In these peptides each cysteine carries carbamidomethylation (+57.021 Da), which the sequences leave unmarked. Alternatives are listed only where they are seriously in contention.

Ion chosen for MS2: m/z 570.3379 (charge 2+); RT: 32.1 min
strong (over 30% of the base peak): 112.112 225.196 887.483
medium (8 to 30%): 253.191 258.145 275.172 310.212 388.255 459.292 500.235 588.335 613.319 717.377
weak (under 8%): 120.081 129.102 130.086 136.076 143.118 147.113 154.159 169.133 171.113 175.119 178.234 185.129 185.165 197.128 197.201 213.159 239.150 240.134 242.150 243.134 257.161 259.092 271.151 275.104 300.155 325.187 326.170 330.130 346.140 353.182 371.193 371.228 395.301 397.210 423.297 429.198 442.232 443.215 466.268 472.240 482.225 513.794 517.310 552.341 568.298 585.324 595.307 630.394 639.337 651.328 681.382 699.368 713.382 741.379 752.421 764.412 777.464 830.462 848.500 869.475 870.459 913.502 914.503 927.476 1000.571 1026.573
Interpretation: (+26)-LIGEELAQLK, probability 0.45; else (+26)-LIGEELALQK, probability 0.40
Peak identities for the first candidate: a1 = 112.112, y1-H2O = 129.102, y1-NH3 = 130.086, int IG-CO = 143.118, y1 = 147.113, int IG = 171.113, int LA = 185.129, a2 = 225.196, int QL = 242.150, int EL = 243.134, b2 = 253.191, int EE = 259.092, int IGE = 300.155, b3 = 310.212, y3-NH3 = 371.228, y3 = 388.255, int IGEE = 429.198, int ELAQ = 442.232, int EELA = 443.215, y4 = 459.292, b5 = 568.298, b6 = 681.382, b7 = 752.421, y7 = 830.462, y8-H2O = 869.475, y8-NH3 = 870.459, y8 = 887.483, y9 = 1000.571

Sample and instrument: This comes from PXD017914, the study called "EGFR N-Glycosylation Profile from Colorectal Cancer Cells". organism=Homo sapiens. Sample conditions: material: EGFR immunoprecipitate from colorectal cancer cells (in-gel digest); extract: EGFR immunoprecipitation, ~170 kDa gel band. The peptides result from digestion with trypsin. Tandem mass spectra were obtained on Orbitrap Fusion by means of HCD fragmentation.